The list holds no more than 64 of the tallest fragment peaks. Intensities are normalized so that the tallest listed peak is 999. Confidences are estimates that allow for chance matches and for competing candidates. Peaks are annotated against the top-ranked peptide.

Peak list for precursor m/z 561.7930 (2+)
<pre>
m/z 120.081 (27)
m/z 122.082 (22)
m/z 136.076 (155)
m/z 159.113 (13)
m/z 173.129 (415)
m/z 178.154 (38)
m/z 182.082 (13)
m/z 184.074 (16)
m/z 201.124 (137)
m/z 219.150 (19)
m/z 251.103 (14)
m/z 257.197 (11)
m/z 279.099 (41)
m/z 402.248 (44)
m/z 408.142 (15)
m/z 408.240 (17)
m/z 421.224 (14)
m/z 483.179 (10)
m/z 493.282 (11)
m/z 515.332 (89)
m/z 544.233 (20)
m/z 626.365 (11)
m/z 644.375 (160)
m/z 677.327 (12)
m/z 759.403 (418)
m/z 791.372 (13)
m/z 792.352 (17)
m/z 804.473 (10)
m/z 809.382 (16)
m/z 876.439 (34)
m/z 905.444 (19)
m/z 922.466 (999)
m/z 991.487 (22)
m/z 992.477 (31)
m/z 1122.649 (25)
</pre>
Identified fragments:
mz,ion
136.076,imm(Y)
173.129,a2+
201.124,b2+
251.103,int(YD-CO)
279.099,int(YD)
402.248,y3+
408.142,int(YDE)
515.332,y4+
626.365,y5-H2O+
644.375,y5+
759.403,y6+
905.444,y7-NH3+
922.466,y7+
991.487,b8+
Candidates:
  SLYDELRNL (99%)
Formula: C49H79N13O17
Monoisotopic mass: 1121.5717 Da
Matched intensity: 87%
Cleavages seen: 6 of 8
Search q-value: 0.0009
Residues whose order the peaks leave open: S1-L2, R7-N8

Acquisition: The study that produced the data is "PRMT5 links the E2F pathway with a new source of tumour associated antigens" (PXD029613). Sample: Homo sapiens. Immunopeptidomics of HLA class I peptides from HCT116 colon cancer cells treated with the PRMT5 inhibitor T1-44 or DMSO vehicle. The aim is to find retained-intron-derived peptides presented on MHC class I after PRMT5 inhibition. Recorded for this sample: strain: HCT116; material: colon cancer cells. Enzyme field: none; sample not digested. Acquisition instrument: Orbitrap Fusion Lumos.